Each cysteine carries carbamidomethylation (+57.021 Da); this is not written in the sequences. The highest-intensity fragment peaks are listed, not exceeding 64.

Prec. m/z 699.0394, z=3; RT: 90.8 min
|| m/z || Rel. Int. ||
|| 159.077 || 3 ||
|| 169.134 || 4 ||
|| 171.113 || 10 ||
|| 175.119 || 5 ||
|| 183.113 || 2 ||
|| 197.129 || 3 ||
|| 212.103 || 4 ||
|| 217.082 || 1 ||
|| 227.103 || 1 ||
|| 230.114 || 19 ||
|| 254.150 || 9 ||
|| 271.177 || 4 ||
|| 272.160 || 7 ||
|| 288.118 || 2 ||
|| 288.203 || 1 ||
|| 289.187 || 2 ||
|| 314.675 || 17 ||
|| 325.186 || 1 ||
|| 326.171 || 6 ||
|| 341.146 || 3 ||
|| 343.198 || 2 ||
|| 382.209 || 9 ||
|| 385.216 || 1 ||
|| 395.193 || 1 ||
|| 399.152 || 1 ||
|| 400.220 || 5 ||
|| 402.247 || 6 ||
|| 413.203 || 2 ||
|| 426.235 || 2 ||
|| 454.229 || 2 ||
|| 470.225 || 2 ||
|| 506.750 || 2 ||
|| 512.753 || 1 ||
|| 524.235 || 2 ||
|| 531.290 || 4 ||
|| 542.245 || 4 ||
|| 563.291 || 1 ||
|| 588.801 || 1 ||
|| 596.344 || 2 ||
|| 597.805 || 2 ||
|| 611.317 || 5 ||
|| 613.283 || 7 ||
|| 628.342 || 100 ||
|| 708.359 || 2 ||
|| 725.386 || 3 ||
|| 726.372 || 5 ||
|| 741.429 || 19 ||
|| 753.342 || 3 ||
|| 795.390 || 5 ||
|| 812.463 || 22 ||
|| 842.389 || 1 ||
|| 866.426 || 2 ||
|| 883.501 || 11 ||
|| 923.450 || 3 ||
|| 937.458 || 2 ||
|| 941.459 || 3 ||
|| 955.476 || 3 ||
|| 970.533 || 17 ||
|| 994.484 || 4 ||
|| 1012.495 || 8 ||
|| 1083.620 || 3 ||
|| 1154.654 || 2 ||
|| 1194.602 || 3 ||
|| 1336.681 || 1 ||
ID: GLTQPVESEALSAAIPENLR [confident, 99%]
Chemical formula: C90H151N25O32
Calculated monoisotopic mass: 2094.0957 Da
Precursor mass error: +0.3 ppm
Protein match: Extracellular solute-binding protein, family 1 (Pden_4447, A1BAG7)
Location: 91-110
Observed mass: 2094.096 Da
Stretches of unproven order: G1-L2, P5-V6, S8-E9
Identified fragments: 175.119 is y1 | 288.203 is y2 | 402.247 is y3 | 531.290 is y4 | 628.342 is y5 | 314.675 is y5^2+ | 741.429 is y6 | 812.463 is y7 | 883.501 is y8 | 970.533 is y9 | 1083.620 is y10 | 1154.654 is y11 | 171.113 is b2 | 272.160 is b3 | 400.220 is b4 | 596.344 is b6 | 725.386 is b7 | 941.459 is b9 | 1012.495 is b10 | 271.177 is y2-NH3 | 385.216 is y3-NH3 | 611.317 is y5-NH3 | 254.150 is b3-H2O | 382.209 is b4-H2O | 708.359 is b7-NH3 | 795.390 is b8-NH3 | 923.450 is b9-H2O | 994.484 is b10-H2O | 1194.602 is b12-H2O | 1336.681 is b14-H2O | 159.077 is int(SA) | 169.134 is int(PV-CO) | 197.129 is int(PV) | 212.103 is int(TQ-H2O) | 217.082 is int(ES) | 227.103 is int(PE) | 230.114 is int(TQ) | 288.118 is int(SEA) | 325.186 is int(QPV) | 326.171 is int(PVE) | 341.146 is int(PEN) | 343.198 is int(LTQ) | 413.203 is int(PVES) | 426.235 is int(TQPV) | 454.229 is int(QPVE) | 542.245 is int(PVESE) | 613.283 is int(PVESEA)

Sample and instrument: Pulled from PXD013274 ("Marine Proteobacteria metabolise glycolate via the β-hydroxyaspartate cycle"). organism=Paracoccus denitrificans PD1222. Peptides were generated by digestion with trypsin. MS used: Q Exactive.